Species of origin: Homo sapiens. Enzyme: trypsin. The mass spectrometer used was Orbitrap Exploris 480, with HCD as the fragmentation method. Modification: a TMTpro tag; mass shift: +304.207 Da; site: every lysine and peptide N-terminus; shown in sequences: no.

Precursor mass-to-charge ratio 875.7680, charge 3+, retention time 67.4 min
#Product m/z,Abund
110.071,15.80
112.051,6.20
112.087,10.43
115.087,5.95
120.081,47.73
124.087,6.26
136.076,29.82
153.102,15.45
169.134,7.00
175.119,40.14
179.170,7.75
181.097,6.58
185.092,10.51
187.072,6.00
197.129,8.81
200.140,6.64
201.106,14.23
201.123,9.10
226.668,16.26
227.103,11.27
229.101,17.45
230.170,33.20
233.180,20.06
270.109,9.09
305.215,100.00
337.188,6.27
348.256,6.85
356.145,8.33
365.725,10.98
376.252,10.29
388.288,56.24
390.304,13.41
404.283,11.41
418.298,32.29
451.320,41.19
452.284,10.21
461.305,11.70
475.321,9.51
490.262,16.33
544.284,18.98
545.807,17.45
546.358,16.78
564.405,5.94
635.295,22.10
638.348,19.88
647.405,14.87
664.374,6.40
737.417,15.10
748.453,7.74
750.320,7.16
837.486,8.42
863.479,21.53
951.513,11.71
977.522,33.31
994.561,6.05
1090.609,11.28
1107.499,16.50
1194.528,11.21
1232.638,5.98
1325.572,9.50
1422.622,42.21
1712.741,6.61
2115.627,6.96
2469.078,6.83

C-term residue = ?
That is arginine (R).

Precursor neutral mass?
2624.282 Da, calculated as (m/z − 1.00728) × 3.

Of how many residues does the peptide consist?
Its length is 20 residues.

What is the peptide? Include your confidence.
LQTTDNLLPMSPEEFDEVSR
P(correct): 0.99

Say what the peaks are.
y1	175.12
y4	490.26
y9	1107.50
y10	1194.53
y11	1325.57
y12	1422.62
b1	418.30
b2	546.36
b3	647.41
b4	748.45
b5	863.48
b6	977.52
b7	1090.61
a1	390.30
internal-PEE	356.15
immonium R-NH3	112.09
immonium F	120.08
whole tag	305.22

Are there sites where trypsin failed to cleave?
None were missed.

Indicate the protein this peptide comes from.
Signal transducer and activator of transcription 1-alpha/beta (STAT1, P42224), residues 717 to 736.

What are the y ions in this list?
y1, y4, y9, y10, y11 and y12.

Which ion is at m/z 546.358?
Peak at m/z 546.358, assigned b2: the first 2 residues (LQ), charge 1+.